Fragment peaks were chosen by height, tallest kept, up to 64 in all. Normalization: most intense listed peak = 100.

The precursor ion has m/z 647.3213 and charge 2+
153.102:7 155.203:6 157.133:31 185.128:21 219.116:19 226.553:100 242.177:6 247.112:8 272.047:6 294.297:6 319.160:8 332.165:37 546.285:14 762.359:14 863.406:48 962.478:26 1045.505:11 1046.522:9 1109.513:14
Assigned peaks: y9 863.406; b3 332.165; a2 157.133; y10 962.478; b2 185.128; M[Oxidation]V-CO internal 219.116; y8 762.359; y11 1109.513; y6 546.285; y3 319.160; M[Oxidation]V internal 247.112
First choice: AIM[Oxidation]VTDTGGLGDK
Reliability: high
Other possibilities: nothing close
Precursor error: -0.1 ppm
From protein: ABC-type transport system, periplasmic component/surface lipoprotein (Ferpe_0004, H9U9H4)
Protein's organism: Fervidobacterium pennivorans
Precursor neutral mass: 1292.628 Da
Residues the ladder does not order: A1-I2, D6-T7, G8-L10, G11-K13

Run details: Sample species: Fervidobacterium pennivorans DSM 9078. Sample details: strain: DSM 9078; genome: CP003260. Protease used: trypsin. Acquisition was done on Orbitrap Exploris 480.